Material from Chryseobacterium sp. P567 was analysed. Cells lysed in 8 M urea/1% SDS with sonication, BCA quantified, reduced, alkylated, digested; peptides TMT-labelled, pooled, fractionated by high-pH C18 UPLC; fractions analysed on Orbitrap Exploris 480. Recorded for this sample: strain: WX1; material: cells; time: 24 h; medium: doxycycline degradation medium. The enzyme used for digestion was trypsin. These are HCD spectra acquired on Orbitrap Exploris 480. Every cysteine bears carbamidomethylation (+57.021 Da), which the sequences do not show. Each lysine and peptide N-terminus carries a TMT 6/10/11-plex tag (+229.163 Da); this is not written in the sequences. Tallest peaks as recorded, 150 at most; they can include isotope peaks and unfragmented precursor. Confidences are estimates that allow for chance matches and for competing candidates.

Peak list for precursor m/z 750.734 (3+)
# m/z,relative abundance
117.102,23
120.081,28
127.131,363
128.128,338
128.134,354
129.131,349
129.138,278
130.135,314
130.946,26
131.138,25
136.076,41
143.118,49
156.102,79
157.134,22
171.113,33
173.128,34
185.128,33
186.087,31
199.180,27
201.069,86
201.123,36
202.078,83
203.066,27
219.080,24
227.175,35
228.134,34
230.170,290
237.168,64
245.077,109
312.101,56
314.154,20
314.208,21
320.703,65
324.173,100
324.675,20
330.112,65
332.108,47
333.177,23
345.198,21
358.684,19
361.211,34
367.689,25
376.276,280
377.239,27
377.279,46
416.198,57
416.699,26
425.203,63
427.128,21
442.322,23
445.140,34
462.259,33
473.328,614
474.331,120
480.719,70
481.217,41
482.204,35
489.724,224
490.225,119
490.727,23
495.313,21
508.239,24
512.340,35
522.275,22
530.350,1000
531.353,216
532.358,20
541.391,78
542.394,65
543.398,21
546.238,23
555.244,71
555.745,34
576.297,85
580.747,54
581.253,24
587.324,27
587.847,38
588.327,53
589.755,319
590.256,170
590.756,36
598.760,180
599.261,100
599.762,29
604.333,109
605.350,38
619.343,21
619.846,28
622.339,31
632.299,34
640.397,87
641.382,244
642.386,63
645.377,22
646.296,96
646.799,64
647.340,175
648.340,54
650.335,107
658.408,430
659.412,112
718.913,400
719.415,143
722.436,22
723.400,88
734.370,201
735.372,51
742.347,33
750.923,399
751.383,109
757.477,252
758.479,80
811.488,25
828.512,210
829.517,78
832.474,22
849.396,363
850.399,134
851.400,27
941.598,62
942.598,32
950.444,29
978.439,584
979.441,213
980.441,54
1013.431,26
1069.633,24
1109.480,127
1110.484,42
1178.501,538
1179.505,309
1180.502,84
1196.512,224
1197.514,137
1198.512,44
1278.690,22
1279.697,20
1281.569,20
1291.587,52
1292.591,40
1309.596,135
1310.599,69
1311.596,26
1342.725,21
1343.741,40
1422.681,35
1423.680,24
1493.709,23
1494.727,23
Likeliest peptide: MTNASDEMSLLAVQGPK
Assignment confidence: near certain
Alternative assignments: none found
Modified residues: only the fixed ones
Molecular formula: C90[13C]8H166N22[15N]2O31S2
Matched intensity: 70%
Cleavages seen: 16 of 16
Neutral mass: 2249.180 Da
Fragment ions:
* 127.131 = reporter
* 128.128 = reporter
* 128.134 = reporter
* 129.131 = reporter
* 129.138 = reporter
* 130.135 = reporter
* 131.138 = reporter
* 143.118 = int(AV-CO)
* 157.134 = int(LA-CO)
* 171.113 = int(AV)
* 173.128 = int(SL-CO)
* 185.128 = int(LA)
* 186.087 = int(NA)
* 199.180 = int(LL-CO)
* 201.069 = int(MS-H2O)
* 201.123 = int(SL)
* 203.066 = int(SD)
* 219.080 = int(MS)
* 227.175 = int(LL)
* 228.134 = int(VQ)
* 230.170 = intact tag
* 237.168 = y2 2+
* 245.077 = int(DE)
* 314.208 = int(SLL)
* 332.108 = int(SDE)
* 361.211 = b1
* 376.276 = y1
* 377.279 = y1 isotope
* 462.259 = b2
* 473.328 = y2
* 474.331 = y2 isotope
* 512.340 = y3-H2O
* 530.350 = y3
* 531.353 = y3 isotope
* 532.358 = y3 2nd isotope
* 576.297 = b3
* 619.343 = a4
* 640.397 = y4-H2O
* 641.382 = y4-NH3
* 642.386 = y4-NH3 isotope
* 647.340 = b4
* 648.340 = b4 isotope
* 658.408 = y4
* 659.412 = y4 isotope
* 734.370 = b5
* 735.372 = b5 isotope
* 757.477 = y5
* 758.479 = y5 isotope
* 811.488 = y6-NH3
* 828.512 = y6
* 829.517 = y6 isotope
* 849.396 = b6
* 850.399 = b6 isotope
* 851.400 = b6 2nd isotope
* 941.598 = y7
* 942.598 = y7 isotope
* 950.444 = a7
* 978.439 = b7
* 979.441 = b7 isotope
* 980.441 = b7 2nd isotope
* 1109.480 = b8
* 1110.484 = b8 isotope
* 1178.501 = b9-H2O
* 1179.505 = b9-H2O isotope
* 1180.502 = b9-H2O 2nd isotope
* 1196.512 = b9
* 1197.514 = b9 isotope
* 1198.512 = b9 2nd isotope
* 1291.587 = b10-H2O
* 1292.591 = b10-H2O isotope
* 1309.596 = b10
* 1310.599 = b10 isotope
* 1311.596 = b10 2nd isotope
* 1422.681 = b11
* 1423.680 = b11 isotope
* 1493.709 = b12